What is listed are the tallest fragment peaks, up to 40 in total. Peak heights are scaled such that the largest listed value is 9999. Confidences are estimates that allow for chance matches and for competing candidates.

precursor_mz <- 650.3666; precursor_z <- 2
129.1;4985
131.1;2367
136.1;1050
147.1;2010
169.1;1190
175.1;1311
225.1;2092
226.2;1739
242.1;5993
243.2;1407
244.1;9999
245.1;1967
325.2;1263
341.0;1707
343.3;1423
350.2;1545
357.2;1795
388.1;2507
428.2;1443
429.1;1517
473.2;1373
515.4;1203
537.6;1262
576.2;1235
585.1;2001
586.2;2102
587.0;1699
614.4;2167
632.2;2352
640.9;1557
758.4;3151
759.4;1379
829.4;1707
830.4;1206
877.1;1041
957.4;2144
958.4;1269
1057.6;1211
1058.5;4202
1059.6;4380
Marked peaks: {"147.1": "y1 +K", "244.1": "y2 +P", "357.2": "y3 +I", "428.2": "y4 +A", "614.4": "y6 +SV", "758.4": "y8 +SG", "829.4": "y9 +A", "957.4": "y10 +Q", "1058.5": "y11 +T", "242.1": "b2 +LQ", "343.3": "b3 +T", "129.1": "y1-18", "225.1": "b2-17", "325.2": "b3-18", "759.4": "y8 13C", "958.4": "y10 13C"}
Best match: LQTQASGSVAIPK
How sure: almost certain, 99%
Mods: none | Matched intensity: 53% | Cleavages seen: 9 of 12 | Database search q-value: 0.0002 | From protein: Vigilin (hdlbp.S, A0A1L8G4G8) | Organism: Xenopus laevis

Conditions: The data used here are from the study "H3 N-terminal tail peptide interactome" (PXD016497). The sample material stems from Xenopus laevis. Protease: trypsin. Fragmentation: HCD; instrument: Orbitrap Fusion. MS2 resolution: low (0.5 m/z tolerance).